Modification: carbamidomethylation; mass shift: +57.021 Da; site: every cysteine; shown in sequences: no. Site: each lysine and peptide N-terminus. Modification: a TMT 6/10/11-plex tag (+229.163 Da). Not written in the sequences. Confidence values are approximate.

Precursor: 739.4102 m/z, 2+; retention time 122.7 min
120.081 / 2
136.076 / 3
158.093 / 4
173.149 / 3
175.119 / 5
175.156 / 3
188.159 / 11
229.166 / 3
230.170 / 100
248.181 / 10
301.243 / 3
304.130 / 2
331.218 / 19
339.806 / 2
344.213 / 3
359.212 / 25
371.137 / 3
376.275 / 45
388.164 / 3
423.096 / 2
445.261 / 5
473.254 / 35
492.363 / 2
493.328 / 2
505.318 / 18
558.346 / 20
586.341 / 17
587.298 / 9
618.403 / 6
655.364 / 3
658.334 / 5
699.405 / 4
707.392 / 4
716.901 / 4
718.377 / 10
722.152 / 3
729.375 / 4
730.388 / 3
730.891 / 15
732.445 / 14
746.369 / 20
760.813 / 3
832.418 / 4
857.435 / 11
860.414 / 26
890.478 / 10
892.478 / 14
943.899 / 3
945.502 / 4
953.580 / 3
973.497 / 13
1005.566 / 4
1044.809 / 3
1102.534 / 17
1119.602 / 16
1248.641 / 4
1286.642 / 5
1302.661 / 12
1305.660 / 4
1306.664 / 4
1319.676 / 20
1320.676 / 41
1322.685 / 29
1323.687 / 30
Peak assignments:
m/z 376.275: y1
m/z 505.318: y2
m/z 618.403: y3
m/z 732.445: y4
m/z 892.478: y5
m/z 1005.566: y6
m/z 1119.602: y7
m/z 359.212: b1
m/z 473.254: b2
m/z 586.341: b3
m/z 746.369: b4
m/z 860.414: b5
m/z 973.497: b6
m/z 1102.534: b7
m/z 331.218: a1
m/z 445.261: a2
m/z 558.346: a3
m/z 718.377: a4
m/z 832.418: a5
m/z 945.502: a6
m/z 730.891: precursor-NH3++
m/z 388.164: internal NLC
m/z 230.170: cleaved tag
Likeliest peptide: ENLCNLEK
Reliability: confident
Runners-up: n/a
Chemical formula: C57[13C]8H110N14[15N]2O20S
Calculated monoisotopic mass: 1476.8012 Da
Intensity explained: 61%
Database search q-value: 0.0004
Source protein: Pleckstrin homology-like domain family B member 2 (PHLDB2, Q86SQ0)
Residues the ladder does not order: none
Likely also present: NQDAAQQFLGR, 2+, precursor 738.89. Ions: y1 175.119, b3 587.298, b4 658.334, b5 729.375, b6 857.435, y8 890.478, b10 1302.661

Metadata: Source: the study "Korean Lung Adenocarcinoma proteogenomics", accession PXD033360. In terms of species, the sample is from Homo sapiens. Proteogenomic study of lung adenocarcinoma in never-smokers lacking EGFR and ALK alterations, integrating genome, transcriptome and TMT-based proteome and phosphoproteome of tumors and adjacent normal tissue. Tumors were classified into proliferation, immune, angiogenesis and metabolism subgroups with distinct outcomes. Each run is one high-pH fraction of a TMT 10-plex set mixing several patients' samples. The sample: material: lung tissue; clinical group: never-smoker lung adenocarcinoma without EGFR or ALK alteration; extract: tryptic peptides, high-pH reversed-phase fraction, global proteome; fraction: 9. The peptides come from proteins digested with trypsin. Setup: Q Exactive, HCD.